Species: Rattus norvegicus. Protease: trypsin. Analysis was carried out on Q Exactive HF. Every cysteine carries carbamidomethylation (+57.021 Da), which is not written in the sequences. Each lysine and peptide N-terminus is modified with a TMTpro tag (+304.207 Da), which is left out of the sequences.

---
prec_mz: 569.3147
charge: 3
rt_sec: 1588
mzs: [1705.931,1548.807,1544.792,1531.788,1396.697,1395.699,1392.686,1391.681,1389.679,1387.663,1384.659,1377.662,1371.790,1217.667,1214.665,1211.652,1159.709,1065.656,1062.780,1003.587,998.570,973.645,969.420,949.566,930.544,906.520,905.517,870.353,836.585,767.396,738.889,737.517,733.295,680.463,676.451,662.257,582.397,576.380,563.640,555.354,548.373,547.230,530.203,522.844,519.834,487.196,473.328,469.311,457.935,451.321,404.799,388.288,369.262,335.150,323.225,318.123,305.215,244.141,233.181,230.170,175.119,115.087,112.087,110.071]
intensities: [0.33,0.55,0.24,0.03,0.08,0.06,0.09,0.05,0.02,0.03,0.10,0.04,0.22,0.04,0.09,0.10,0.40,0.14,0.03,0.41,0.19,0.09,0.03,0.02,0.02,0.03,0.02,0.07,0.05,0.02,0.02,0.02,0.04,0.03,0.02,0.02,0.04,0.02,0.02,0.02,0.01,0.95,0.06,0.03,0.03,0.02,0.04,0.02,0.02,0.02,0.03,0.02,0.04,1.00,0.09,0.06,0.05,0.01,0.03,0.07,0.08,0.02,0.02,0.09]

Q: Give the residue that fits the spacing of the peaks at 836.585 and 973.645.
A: The gap amounts to 137.060; the matching residue is histidine (H) at residue mass 137.059.

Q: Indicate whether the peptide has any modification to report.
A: Modifications to report: none.

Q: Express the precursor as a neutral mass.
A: 1704.922 Da, obtained as 3 × (m/z − 1.00728).

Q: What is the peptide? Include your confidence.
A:
- KVHADPDCR [99%]

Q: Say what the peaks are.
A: y2 = 335.15, y4 = 547.23, b5 = 1159.71, p = 1705.93, b7 = 1371.79, immonium H = 110.07, b3 = 973.65, y1 = 175.12, y7 = 870.35, y2-NH3 = 318.12, y4-NH3 = 530.20, b2 = 836.59, intact tag = 305.22, b1^2 = 369.26, y6 = 733.30, y8 = 969.42, b4^2 = 522.84, y5 = 662.26, b1 = 737.52, immonium R-NH3 = 112.09, p-NH3^3 = 563.64